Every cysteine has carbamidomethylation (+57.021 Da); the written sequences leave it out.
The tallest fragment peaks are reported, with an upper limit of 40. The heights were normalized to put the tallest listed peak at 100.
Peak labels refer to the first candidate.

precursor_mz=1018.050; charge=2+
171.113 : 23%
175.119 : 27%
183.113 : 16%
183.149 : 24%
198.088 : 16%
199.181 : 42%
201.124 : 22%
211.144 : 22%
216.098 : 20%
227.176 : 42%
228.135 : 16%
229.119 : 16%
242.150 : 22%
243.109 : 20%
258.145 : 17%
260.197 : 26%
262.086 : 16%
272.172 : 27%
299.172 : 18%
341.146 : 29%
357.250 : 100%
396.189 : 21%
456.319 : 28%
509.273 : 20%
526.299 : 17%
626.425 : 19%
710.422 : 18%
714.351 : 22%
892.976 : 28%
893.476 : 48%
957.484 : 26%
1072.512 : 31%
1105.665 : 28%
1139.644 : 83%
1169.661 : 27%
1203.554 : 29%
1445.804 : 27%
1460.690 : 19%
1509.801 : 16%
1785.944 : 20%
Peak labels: y_2 at 260.197 | y_3 at 357.250 | y_4 at 456.319 | y_6 at 626.425 | y_11 at 1169.661 | y_14 at 1509.801 | b_2 at 171.113 | b_5 at 526.299 | y_11-CH4SO at 1105.665 | y_14-CH4SO at 1445.804 | b_5-NH3 at 509.273 | int. GLQ at 299.172 | int. NPE at 341.146
Peptide call: IGLQNPENPADM[Oxidation]IGIVPLK 55% or IGLQNPENPSDMIGIVPLK 35%
Another sequence also explains some of the peaks.
Observed mass: 2034.085 Da

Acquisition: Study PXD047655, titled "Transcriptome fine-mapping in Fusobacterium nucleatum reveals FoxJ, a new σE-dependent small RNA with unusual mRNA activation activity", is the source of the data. The sample material stems from Fusobacterium nucleatum subsp. nucleatum ATCC 23726. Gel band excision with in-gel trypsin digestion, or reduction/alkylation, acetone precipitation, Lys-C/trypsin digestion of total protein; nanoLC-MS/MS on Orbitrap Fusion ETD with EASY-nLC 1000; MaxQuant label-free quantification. Conditions of this sample: strain: ATCC 23726; material: cells; genome: NZ_CP028109.1. The protease here was trypsin. Spectra were acquired by HCD fragmentation; the instrument was Orbitrap Fusion.